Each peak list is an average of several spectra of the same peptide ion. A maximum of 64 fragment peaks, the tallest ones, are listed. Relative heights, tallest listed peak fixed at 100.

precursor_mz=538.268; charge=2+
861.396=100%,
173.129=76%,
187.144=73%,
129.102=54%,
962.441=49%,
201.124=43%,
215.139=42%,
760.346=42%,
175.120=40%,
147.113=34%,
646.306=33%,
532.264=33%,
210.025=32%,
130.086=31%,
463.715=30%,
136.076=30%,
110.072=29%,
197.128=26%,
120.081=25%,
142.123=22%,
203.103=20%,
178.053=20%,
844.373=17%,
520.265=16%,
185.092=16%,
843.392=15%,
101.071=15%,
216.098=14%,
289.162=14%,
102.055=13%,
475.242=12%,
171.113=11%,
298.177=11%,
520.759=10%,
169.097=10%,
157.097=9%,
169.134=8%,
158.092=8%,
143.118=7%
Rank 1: ITTNNGWNR
Match confidence: 99%
Modifications: none; Elemental formula: C45H70N16O15; Calculated mass: 1074.5207 Da; Organism: Escherichia coli
Peaks accounted for:
861.396=100% = y7,
173.129=76% = unknown,
187.144=73% = a2,
129.102=54% = unknown,
962.441=49% = y8,
201.124=43% = unknown,
215.139=42% = b2,
760.346=42% = y6,
175.120=40% = y1,
147.113=34% = unknown,
646.306=33% = y5,
532.264=33% = y4,
210.025=32% = unknown,
130.086=31% = unknown,
463.715=30% = unknown,
136.076=30% = unknown,
110.072=29% = unknown,
197.128=26% = b2-H2O,
120.081=25% = unknown,
142.123=22% = unknown,
203.103=20% = internal TT,
178.053=20% = unknown,
844.373=17% = y7-NH3,
520.265=16% = unknown,
185.092=16% = internal TT-H2O,
843.392=15% = y7-H2O,
101.071=15% = unknown,
216.098=14% = internal TN,
289.162=14% = y2,
102.055=13% = unknown,
475.242=12% = y3,
171.113=11% = unknown,
298.177=11% = b3-H2O,
520.759=10% = unknown,
169.097=10% = unknown,
157.097=9% = unknown,
169.134=8% = unknown,
158.092=8% = y1-NH3,
143.118=7% = unknown

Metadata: Sample: Escherichia coli. For these spectra the fragmentation method was HCD.